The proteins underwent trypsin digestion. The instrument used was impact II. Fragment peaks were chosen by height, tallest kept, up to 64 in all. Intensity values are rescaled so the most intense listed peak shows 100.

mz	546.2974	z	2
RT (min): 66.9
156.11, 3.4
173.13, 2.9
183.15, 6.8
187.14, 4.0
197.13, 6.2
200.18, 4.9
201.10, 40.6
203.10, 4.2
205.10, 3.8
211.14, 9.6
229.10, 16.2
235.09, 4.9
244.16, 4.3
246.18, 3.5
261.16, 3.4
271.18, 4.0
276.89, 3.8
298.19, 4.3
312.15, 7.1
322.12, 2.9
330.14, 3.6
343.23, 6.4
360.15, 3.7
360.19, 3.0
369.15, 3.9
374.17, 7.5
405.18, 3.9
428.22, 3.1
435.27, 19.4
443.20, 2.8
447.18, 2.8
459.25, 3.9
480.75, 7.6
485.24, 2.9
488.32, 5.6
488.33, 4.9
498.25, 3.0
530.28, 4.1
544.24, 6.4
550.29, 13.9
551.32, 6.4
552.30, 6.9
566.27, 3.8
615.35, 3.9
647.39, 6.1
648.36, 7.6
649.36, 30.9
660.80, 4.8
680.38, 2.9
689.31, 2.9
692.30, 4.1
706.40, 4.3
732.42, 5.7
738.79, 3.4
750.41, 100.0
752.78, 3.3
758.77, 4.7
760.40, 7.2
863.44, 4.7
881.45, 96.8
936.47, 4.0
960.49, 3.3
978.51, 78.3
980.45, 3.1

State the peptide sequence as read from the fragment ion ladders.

The precursor appears at m/z 546.2974 with charge 2+; its neutral mass is 1090.580 Da.

y ladder (C-terminus first), start = water + proton (19.018):
y? 435.27: +416.25 = a stretch that the mass alone does not identify
y? 550.29: +115.02 = D
y? 649.36: +99.07 = V
y? 750.41: +101.05 = T
y? 881.45: +131.04 = M
y? 978.51: +97.06 = P
MH+ exceeds the last y ion by 113.08, corresponding to L/I

Partial sequence: LPMTVD<gap 416.25>. L = Leu or Ile.

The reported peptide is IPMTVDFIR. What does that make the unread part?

Gap 416.25 -> FIR (416.254)
Peptide mass: 1090.585 Da (calculated).

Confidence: confident
Ions assigned: y3 = 435.27, y4 = 550.29, y5 = 649.36, y6 = 750.41, y7 = 881.45, y8 = 978.51, b2 = 211.14, y7-H2O = 863.44, y8-H2O = 960.49, y8-H2O 2+ = 480.75, a2 = 183.15, internal-PM-CO = 201.10, internal-PM = 229.10, internal-PMTVD = 544.24